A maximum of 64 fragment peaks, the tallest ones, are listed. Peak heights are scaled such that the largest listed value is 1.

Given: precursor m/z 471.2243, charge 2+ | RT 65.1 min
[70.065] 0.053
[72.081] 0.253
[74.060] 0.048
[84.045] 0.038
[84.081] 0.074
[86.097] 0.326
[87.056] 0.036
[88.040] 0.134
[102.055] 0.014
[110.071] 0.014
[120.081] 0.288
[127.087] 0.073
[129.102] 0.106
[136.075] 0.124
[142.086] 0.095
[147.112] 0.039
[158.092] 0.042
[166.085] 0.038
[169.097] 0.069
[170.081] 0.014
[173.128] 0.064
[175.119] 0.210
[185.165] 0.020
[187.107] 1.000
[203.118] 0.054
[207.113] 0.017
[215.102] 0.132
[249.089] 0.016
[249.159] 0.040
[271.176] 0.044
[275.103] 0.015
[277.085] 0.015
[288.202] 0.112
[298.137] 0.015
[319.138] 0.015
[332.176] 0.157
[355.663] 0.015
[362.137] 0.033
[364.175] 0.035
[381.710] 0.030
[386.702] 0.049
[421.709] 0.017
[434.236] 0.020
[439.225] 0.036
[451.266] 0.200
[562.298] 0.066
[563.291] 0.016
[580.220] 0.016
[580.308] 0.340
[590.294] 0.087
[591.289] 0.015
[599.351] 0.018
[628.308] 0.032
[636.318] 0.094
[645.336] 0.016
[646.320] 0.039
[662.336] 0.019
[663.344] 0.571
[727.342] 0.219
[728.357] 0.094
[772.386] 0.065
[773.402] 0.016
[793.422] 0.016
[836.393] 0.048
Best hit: DVM[Oxidation]EYLR
Reliability: 99%
Modified residues: oxidation on M3 | Formula: C40H64N10O14S | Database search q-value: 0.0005 | From protein: Uncharacterized protein (MEDL_44319, A0A8S3TJ10) | Neutral mass: 940.434 Da
What each peak is: 72.081 -> immonium V, 84.045 -> immonium E-18, 86.097 -> immonium L/I, 88.040 -> a1, 102.055 -> immonium E, 136.075 -> immonium Y, 158.092 -> y1-17, 175.119 -> y1, 187.107 -> a2, 215.102 -> b2, 249.089 -> int(M[Oxidation]E-28), 271.176 -> y2-17, 277.085 -> int(M[Oxidation]E), 288.202 -> y2, 298.137 -> b3-64, 332.176 -> y5-64^2+, 355.663 -> y5-17^2+, 362.137 -> b3, 364.175 -> y5^2+, 434.236 -> y3-17, 439.225 -> precursor-64^2+, 451.266 -> y3, 562.298 -> y4-18, 580.308 -> y4, 663.344 -> y5-64, 727.342 -> y5

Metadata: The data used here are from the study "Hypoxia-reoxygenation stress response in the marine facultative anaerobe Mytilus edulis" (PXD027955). Sample species: Mytilus edulis. Recorded for this sample: material: digestive gland mitochondria; extract: phosphoprotein enrichment; treatment: hypoxia-reoxygenation (10 min anoxia, 15 min reoxygenation). The protein sample was treated with trypsin for digestion. Run on Q Exactive.